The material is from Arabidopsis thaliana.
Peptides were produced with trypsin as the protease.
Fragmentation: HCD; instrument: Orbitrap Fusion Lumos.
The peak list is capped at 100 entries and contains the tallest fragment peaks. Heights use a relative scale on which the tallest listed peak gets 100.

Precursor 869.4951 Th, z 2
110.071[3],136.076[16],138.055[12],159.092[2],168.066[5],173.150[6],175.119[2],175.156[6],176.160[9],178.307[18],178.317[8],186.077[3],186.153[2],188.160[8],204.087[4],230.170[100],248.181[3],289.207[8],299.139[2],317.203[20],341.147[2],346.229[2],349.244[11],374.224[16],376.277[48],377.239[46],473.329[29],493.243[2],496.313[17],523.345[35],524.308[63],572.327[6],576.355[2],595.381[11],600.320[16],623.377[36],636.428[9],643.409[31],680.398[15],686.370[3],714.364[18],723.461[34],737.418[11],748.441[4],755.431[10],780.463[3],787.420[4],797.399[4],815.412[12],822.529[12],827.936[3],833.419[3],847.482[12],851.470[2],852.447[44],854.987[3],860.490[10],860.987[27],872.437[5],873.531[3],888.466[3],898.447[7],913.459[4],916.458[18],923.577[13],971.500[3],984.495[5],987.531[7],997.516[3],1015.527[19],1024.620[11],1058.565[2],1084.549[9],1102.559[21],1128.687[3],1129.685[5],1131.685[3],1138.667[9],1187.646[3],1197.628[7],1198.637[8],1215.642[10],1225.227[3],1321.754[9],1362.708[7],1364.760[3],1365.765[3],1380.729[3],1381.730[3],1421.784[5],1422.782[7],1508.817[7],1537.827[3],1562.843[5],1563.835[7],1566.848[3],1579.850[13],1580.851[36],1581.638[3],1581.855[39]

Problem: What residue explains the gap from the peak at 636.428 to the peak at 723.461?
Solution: Peak-to-peak difference 87.033; matches serine (S), residue mass 87.032.

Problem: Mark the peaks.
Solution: intact tag 230.170; y(1) 376.277; y(2) 523.345; y(4) 723.461; precursor-17^2 860.987; b(9) 1102.559; b(1) 317.203; b(8) 1015.527; b(5) 714.364; b(7) 916.458; b(2) 374.224; b(4) 600.320; y(6) 923.577; b(6) 815.412; y(5) 822.529; y(7) 1024.620; b(10) 1215.642; precursor-18^2 860.490; b(9)-18 1084.549; y(3) 636.428; y(8) 1138.667; a(1) 289.207; b(10)-18+i 1198.637; b(10)-18 1197.628; b(11) 1362.708; y(11)+i 1422.782; b(7)-18 898.447; a(8) 987.531; a(4) 572.327; y(11) 1421.784; a(6) 787.420; b(6)-18 797.399; b(8)-18 997.516; a(10) 1187.646; y(10)+i 1365.765; y(10) 1364.760; a(5) 686.370; a(7) 888.466; a(2) 346.229; int. PEN 341.147

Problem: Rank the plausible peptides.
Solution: [TMT6plex]-SGPENTTVSIFK[TMT6plex]
Reliability: near certain

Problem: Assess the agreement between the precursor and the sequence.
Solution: A theoretical m/z of 869.4930 puts the error at +2.4 ppm.

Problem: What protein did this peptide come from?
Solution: Shikimate O-hydroxycinnamoyltransferase (HST, Q9FI78), residues 218 to 229; number of other genes with the same peptide: 4.